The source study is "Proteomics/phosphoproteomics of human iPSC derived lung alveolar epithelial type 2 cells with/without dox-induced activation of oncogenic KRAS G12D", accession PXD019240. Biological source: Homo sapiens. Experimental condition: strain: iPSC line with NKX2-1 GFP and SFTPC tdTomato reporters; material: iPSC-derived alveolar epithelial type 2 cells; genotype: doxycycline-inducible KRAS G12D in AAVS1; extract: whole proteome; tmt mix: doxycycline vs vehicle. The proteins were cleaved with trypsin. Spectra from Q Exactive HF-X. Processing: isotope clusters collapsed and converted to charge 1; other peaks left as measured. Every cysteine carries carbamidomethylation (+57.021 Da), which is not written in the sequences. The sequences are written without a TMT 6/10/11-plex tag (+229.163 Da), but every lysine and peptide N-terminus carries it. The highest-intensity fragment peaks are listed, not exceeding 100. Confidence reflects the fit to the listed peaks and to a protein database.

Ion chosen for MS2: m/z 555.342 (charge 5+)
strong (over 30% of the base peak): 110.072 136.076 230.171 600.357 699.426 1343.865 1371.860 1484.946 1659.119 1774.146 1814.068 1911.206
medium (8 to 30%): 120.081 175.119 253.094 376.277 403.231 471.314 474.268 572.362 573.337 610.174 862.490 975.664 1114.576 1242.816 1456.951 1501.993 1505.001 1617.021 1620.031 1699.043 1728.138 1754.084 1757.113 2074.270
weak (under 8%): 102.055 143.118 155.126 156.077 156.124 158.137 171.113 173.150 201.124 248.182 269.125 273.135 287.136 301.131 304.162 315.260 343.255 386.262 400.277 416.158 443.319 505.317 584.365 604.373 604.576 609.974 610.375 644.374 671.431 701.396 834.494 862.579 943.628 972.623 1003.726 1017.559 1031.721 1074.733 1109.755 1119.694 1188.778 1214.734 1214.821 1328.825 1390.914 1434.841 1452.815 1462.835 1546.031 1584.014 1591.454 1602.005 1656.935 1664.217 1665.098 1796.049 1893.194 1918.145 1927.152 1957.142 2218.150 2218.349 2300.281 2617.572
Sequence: IGAEVYHN(+0.98)LKNVIKEK
Conf.: 99%
Formula: C116[13C]16H218N26[15N]4O33 | Matched intensity: 53% | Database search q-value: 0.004
Identified fragments:
1659.119 y(8)+
1774.146 y(9)+
110.072 imm. H
600.357 b(4)+
230.171 tag ion
1911.206 y(10)+
136.076 imm. Y
699.426 b(5)+
862.490 b(6)+
471.314 b(3)+
2074.270 y(11)+
1114.576 b(8)+
975.664 y(4)+
1757.113 y(9)-NH3+
253.094 int(HN(+0.98))
572.362 a(4)+
376.277 y(1)+
1546.031 y(7)+
102.055 imm. E
1188.778 y(6)+
400.277 b(2)+
671.431 a(5)+
862.579 y(3)+
301.131 int(YH)
834.494 a(6)+
1893.194 y(10)-H2O+
343.255 b(1)+
505.317 y(2)+
443.319 a(3)+
1074.733 y(5)+
416.158 int(YHN(+0.98))
315.260 a(1)+
273.135 int(YH-CO)